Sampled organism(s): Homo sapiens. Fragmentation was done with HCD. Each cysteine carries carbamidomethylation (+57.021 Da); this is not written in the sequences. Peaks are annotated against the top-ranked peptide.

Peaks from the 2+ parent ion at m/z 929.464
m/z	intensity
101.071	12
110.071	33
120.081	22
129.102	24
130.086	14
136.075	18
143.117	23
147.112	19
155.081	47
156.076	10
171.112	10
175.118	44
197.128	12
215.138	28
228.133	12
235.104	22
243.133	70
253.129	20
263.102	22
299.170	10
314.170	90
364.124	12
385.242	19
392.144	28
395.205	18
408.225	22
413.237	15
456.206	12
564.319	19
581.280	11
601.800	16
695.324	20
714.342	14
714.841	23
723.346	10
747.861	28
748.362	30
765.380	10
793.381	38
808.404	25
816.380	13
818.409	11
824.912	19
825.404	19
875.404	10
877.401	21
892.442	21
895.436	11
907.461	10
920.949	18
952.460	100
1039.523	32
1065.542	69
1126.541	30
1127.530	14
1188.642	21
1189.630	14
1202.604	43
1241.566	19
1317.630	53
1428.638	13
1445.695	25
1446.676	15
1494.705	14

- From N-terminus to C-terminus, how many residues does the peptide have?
  Its length is 16 residues.

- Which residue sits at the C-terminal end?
  Arginine, written R.

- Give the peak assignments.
    952.460 y8
  314.170 b3
  243.133 b2
  1065.542 y9
  1317.630 y11
  175.118 y1
  1202.604 y10
  793.381 b7
  110.071 immonium H
  215.138 a2
  808.404 y6
  1445.695 y12
  143.117 internal AV-CO
  714.841 y12-H2O²⁺ isotope
  695.324 y5
  385.242 a4
  136.075 immonium Y
  395.205 y3
  920.949 p-NH3²⁺
  601.800 y10²⁺
  413.237 b4
  714.342 y12-H2O²⁺
  101.071 immonium Q
  228.133 internal VQ
  581.280 y4
  895.436 y7
  171.112 internal AV
  723.346 y12²⁺
  299.170 internal AVQ

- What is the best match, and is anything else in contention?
  IEAVQN[+0.9840]HIGSLNWGYR
Reliability: 99%